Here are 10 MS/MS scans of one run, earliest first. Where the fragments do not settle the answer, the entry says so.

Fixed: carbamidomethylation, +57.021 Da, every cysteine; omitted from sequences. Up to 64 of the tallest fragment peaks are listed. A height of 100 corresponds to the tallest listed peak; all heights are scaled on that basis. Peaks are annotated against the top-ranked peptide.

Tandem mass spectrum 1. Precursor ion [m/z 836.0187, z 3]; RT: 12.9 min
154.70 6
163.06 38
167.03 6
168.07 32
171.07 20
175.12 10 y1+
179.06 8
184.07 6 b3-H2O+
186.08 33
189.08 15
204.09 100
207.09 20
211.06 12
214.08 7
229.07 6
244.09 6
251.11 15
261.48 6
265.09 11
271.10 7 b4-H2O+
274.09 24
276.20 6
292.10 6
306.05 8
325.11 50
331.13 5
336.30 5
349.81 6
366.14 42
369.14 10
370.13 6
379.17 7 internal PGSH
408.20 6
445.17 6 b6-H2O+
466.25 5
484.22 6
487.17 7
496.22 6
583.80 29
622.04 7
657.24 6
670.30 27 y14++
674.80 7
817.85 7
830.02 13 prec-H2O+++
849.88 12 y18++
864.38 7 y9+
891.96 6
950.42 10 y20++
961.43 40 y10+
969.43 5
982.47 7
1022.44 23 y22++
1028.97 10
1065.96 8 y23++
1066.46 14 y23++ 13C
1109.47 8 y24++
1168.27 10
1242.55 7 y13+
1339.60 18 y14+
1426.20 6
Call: GSGSSSGSSNSGSQPGSHPGSQSGSGER
Confidence in the match: probable
Calculated mass: 2505.0348 Da; Error: -0.2 ppm; Order not shown by the fragments: G1-S4, G7-S8, S9-N10, S11-Q14, G16-H18, G20-E27

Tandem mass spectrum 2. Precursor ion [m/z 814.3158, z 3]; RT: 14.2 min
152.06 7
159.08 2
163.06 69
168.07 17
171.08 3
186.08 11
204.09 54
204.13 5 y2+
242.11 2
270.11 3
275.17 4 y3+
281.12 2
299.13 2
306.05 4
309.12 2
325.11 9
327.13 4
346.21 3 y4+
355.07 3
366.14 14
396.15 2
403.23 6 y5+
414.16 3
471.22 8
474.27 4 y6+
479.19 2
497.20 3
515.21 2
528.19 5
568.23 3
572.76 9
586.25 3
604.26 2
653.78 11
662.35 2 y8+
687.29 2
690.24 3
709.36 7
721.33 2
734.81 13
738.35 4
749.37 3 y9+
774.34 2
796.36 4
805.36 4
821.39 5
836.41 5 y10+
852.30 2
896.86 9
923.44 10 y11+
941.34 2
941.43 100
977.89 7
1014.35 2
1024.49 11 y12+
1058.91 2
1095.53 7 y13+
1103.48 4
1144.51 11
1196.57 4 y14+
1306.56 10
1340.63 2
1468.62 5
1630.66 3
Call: MAS[Phospho]RKEGT[Phospho]GS[Phospho]TATSSSSTAGAAGK
Confidence in the match: possible
Could also be: MAS[Phospho]RKEGTGS[Phospho]T[Phospho]ATSSSSTAGAAGK [unlikely]

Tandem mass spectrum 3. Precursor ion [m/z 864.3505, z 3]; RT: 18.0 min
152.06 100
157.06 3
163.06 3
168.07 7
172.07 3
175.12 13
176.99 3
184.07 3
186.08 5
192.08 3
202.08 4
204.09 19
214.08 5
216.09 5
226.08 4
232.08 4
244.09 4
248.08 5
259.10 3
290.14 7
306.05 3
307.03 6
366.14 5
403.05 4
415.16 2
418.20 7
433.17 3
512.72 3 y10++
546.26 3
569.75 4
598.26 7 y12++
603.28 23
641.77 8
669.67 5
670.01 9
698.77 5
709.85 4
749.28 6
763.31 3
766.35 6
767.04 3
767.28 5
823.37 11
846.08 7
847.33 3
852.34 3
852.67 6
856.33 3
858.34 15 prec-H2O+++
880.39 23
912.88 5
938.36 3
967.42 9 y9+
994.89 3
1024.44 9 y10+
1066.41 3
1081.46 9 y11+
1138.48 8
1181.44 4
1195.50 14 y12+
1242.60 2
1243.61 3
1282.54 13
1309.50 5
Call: APGS[Phospho]DPFMSSGQGPNGGMGDPYSRAA
Confidence in the match: unlikely
Could also be: APGSDPFMS[Phospho]SGQGPNGGMGDPYSRAA [unlikely]; APGSDPFMSS[Phospho]GQGPNGGMGDPYSRAA [unlikely]

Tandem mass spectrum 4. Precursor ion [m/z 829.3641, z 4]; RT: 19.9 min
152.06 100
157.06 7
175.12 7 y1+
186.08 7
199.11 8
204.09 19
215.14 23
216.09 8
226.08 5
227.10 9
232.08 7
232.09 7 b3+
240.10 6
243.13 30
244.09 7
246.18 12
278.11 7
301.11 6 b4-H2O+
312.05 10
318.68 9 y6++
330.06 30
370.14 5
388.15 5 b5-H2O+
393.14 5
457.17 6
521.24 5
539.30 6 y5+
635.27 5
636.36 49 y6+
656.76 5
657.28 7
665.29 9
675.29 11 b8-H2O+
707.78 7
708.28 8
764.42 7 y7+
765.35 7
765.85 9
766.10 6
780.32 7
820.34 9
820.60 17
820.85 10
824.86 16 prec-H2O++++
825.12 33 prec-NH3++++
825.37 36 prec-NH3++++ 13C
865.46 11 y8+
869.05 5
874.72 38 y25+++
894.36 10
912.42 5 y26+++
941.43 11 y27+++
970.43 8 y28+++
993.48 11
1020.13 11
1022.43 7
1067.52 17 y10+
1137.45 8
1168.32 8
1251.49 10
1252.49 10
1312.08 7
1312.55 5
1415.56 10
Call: SGSSSSSIPESQSNHSN[Deamidated]QSDSGVSDTQPAGHVR
Confidence in the match: possible
Could also be: SGSSSSSIPESQSN[Deamidated]HSNQSDSGVSDTQPAGHVR [possible]

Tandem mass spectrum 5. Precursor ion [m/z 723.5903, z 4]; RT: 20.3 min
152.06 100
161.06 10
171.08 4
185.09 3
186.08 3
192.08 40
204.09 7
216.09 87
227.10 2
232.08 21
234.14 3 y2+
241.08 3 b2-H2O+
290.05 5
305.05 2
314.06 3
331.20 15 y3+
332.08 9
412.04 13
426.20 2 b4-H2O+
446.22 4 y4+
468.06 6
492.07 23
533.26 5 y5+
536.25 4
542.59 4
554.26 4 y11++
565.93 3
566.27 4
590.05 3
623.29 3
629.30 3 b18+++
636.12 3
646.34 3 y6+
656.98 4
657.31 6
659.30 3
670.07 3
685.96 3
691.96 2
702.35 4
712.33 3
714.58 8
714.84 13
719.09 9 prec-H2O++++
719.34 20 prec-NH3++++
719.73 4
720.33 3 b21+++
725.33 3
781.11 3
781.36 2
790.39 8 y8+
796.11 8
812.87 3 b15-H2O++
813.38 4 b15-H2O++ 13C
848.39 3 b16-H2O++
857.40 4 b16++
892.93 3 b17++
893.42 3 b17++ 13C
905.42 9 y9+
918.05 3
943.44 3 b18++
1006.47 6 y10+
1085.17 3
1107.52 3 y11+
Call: EEGKQQEKPEGAETTAATTN[Deamidated]GSLSDPSK
Confidence in the match: probable
Calculated mass: 2890.3316 Da; Error: +0.2 ppm; Order not shown by the fragments: E1-A16, S27-K28

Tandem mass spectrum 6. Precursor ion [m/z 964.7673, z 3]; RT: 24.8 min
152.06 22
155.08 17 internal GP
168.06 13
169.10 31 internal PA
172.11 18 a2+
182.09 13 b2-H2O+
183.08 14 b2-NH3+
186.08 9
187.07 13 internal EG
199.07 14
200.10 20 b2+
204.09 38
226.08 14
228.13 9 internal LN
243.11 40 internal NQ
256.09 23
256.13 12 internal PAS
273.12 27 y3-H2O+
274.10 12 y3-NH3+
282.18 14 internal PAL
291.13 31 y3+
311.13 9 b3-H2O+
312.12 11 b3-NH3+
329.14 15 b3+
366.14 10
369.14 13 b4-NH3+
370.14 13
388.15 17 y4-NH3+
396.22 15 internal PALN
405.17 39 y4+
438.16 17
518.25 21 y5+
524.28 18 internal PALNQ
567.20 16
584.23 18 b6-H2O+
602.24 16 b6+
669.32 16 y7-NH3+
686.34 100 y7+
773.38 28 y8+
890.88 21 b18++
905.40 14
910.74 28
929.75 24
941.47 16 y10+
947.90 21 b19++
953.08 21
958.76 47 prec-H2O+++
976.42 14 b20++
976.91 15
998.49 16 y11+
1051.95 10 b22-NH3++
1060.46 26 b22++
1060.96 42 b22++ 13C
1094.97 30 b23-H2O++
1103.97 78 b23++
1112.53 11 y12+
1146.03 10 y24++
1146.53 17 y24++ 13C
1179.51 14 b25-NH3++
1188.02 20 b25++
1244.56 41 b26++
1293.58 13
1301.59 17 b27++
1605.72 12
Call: QAEGSEPTSGTEGPEHSVNGPASPALNQGS
Confidence in the match: probable
Calculated mass: 2891.2806 Da; Error: -0.2 ppm; Order not shown by the fragments: Q1-A2, G4-E6, P7-V18, P21-A22, P24-A25, Q28-S30

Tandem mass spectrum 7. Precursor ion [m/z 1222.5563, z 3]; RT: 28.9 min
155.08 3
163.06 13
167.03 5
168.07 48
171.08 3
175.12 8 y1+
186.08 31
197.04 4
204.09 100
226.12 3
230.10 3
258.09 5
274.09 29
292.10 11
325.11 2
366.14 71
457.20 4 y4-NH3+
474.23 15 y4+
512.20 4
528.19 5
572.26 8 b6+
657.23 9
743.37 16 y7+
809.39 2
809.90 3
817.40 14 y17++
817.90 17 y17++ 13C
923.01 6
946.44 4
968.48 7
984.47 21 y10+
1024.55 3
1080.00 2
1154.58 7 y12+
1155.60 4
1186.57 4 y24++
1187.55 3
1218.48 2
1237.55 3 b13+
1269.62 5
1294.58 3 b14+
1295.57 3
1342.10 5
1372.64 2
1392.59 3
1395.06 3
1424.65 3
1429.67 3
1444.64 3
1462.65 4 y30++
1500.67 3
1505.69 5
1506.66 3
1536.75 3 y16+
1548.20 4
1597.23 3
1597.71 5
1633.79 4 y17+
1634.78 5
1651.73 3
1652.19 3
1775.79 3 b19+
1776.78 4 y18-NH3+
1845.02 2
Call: DGVKGDP[Oxidation]GPP[Oxidation]GPMGPPGETPCPPGNNGLP[Oxidation]GAP[Oxidation]GVP[Oxidation]GER
Confidence in the match: unlikely
Could also be: DGVKGDP[Oxidation]GPPGPM[Oxidation]GPPGETPCPPGNNGLP[Oxidation]GAP[Oxidation]GVP[Oxidation]GER [unlikely]

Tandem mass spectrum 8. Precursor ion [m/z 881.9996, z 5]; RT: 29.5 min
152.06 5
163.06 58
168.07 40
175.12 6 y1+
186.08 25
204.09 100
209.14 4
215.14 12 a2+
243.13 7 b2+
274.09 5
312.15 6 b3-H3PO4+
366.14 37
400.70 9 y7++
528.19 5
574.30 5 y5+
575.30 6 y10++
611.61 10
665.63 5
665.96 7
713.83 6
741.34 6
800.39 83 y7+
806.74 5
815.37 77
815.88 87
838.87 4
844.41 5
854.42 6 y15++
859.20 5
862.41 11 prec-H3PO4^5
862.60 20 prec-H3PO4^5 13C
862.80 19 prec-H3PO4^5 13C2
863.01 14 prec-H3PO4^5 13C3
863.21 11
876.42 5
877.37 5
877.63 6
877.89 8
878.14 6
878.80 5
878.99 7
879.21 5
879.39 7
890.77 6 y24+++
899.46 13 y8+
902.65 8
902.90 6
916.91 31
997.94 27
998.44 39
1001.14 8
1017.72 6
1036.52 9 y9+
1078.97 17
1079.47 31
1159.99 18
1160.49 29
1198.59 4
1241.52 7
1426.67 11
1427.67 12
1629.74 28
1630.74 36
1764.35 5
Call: LES[Phospho]IDNHSSTGGQSDQGYGSKDELIKDDAEIHVPEEQAAR
Confidence in the match: unlikely
Could also be: LESIDNHSSTGGQSDQGY[Phospho]GSKDELIKDDAEIHVPEEQAAR [unlikely]; LESIDNHSS[Phospho]TGGQSDQGYGSKDELIKDDAEIHVPEEQAAR [unlikely]; LESIDNHS[Phospho]STGGQSDQGYGSKDELIKDDAEIHVPEEQAAR [unlikely]

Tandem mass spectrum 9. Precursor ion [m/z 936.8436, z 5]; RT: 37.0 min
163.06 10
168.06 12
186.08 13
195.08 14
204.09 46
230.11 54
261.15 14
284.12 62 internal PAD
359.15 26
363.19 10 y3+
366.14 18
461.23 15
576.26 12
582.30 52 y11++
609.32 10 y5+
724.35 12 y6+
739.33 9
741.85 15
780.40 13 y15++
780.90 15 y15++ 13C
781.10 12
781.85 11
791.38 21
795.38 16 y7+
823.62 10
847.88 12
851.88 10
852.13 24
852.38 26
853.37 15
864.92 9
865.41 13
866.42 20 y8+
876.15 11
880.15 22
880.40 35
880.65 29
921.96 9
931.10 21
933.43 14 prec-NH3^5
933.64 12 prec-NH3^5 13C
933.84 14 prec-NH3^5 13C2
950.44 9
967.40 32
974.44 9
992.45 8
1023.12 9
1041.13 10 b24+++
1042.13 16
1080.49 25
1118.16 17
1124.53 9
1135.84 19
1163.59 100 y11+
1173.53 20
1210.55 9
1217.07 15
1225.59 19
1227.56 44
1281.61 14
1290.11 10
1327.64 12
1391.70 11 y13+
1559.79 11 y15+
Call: LK[Hex]ECCEKPLLEKSHCIAEVENDEM[Oxidation]PADLPSLAADFVESK
Confidence in the match: unlikely

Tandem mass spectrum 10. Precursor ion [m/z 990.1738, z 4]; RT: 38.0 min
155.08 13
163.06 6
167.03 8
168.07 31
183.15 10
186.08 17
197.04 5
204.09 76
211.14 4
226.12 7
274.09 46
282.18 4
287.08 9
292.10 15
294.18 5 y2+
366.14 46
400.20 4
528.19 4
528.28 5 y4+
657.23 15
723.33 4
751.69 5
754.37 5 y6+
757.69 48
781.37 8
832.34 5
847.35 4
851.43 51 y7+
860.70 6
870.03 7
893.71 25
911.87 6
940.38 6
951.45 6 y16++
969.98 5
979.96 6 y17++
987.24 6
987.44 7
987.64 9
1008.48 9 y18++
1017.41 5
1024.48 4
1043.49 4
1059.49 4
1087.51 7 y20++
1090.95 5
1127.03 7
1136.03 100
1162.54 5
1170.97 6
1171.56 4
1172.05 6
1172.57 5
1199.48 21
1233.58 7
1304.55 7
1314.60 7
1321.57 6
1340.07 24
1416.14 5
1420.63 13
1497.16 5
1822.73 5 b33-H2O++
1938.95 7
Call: LEQYEGPGFCGPLS[Phospho]S[Phospho]GTGGPFTTCHAHVPPESFFK at M+2
Confidence in the match: unlikely
Could also be: LEQY[Phospho]EGPGFCGPLS[Phospho]SGTGGPFTTCHAHVPPESFFK at M+2 [unlikely]; LEQY[Phospho]EGPGFCGPLSS[Phospho]GTGGPFTTCHAHVPPESFFK at M+2 [unlikely]

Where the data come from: Protein digestion was performed with trypsin. Ion dissociation was performed by HCD.